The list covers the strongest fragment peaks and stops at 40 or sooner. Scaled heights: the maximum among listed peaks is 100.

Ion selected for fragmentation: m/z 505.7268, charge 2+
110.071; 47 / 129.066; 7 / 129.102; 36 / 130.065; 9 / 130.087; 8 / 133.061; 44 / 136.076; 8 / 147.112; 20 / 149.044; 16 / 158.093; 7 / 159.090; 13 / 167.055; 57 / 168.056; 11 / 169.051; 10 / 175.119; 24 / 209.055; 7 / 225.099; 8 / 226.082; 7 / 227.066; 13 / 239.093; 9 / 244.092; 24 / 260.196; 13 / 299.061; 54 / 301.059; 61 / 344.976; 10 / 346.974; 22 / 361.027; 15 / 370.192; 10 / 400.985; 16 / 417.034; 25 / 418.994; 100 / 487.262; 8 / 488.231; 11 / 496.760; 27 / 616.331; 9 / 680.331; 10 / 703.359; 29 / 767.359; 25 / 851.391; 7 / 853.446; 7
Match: DQSGSM[Oxidation]ELK - 90%
PTMs: oxidation on M6
Theoretical neutral mass: 1009.4386 Da
Error: +0.4 ppm
Intensity explained: 23%
Bond coverage: 4 of 8
Precursor neutral mass: 1009.439 Da
Residues the ladder does not order: D1-Q2, G4-E7
Interpreted peaks: 129.102 -> y1-H2O, 130.087 -> y1-NH3, 147.112 -> y1, 226.082 -> b2-H2O, 227.066 -> b2-NH3, 244.092 -> b2, 260.196 -> y2, 616.331 -> y6-CH4SO, 680.331 -> y6, 703.359 -> y7-CH4SO, 767.359 -> y7

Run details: Protease: trypsin. Tandem mass spectra were obtained on Q Exactive by means of HCD fragmentation.